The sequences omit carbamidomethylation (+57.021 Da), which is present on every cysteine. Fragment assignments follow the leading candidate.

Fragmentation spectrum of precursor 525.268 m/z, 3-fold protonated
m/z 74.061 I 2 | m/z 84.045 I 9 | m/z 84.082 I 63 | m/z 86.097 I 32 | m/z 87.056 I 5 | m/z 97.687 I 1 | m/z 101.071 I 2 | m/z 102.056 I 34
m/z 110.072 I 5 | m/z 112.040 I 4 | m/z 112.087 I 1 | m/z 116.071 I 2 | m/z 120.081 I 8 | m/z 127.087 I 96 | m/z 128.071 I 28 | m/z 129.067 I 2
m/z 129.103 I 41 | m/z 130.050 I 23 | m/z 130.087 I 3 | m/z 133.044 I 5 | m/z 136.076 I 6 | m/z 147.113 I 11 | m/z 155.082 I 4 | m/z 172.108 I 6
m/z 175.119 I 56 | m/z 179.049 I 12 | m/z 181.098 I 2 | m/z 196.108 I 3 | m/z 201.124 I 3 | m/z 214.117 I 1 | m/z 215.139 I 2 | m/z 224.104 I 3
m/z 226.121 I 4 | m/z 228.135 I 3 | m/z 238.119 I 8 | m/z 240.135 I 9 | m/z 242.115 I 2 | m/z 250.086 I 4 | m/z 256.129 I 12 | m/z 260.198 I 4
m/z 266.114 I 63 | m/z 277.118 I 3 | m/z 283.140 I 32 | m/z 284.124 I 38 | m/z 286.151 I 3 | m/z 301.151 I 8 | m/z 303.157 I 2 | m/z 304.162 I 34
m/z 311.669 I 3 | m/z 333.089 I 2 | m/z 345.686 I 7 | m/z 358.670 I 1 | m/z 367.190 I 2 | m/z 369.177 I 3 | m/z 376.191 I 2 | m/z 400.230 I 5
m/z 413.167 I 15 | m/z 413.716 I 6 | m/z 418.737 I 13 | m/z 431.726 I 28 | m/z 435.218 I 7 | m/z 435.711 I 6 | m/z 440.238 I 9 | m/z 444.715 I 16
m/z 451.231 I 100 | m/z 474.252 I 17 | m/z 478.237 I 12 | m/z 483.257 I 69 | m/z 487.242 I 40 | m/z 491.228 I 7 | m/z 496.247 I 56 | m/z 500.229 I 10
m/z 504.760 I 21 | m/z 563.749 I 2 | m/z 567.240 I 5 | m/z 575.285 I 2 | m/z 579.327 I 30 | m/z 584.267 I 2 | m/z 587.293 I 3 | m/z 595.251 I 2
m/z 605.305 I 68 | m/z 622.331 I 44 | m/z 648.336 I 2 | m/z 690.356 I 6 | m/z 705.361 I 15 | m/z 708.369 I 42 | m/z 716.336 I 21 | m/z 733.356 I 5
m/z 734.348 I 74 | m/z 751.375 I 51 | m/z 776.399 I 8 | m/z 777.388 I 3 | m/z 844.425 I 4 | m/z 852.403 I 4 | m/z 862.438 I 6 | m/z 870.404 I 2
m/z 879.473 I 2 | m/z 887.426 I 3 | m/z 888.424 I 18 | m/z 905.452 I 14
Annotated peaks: K-17 immonium 84.082; y1-18 129.103; E immonium 102.056; L/I immonium 86.097; y8-17 888.424; y8-17^2 444.715; y6 705.361; y8 905.452; y1 147.113; E-18 immonium 84.045; y7 776.399; b8^2 435.218; a1 87.056; C(cam) immonium 133.044; y2 260.198; b8-17 852.403; y8-18 887.426; y1-17 130.087; y1^2 74.061; y5 648.336
Proposed peptides:
1. NPDKTLEAGCDILK (0.90)
Modifications: only the fixed ones | Elemental formula: C66H112N18O24S | Monoisotopic mass: 1572.7818 Da | Backbone bonds with an ion: 6 of 13 | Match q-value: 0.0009 | Protein match: Beta sliding clamp (TUM16652_31070, A0ABD0BTE7) | Location: 251-264 | Species: Enterobacter cloacae | Neutral mass: 1572.782 Da

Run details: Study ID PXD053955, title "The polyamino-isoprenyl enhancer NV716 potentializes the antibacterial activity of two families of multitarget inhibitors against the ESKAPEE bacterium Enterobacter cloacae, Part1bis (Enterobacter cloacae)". The sample analysed here came from Enterobacter cloacae. Enzymatic digestion was performed using trypsin. Spectra were acquired on Q Exactive Plus. Processing: isotope clusters collapsed and converted to charge 1; other peaks left as measured.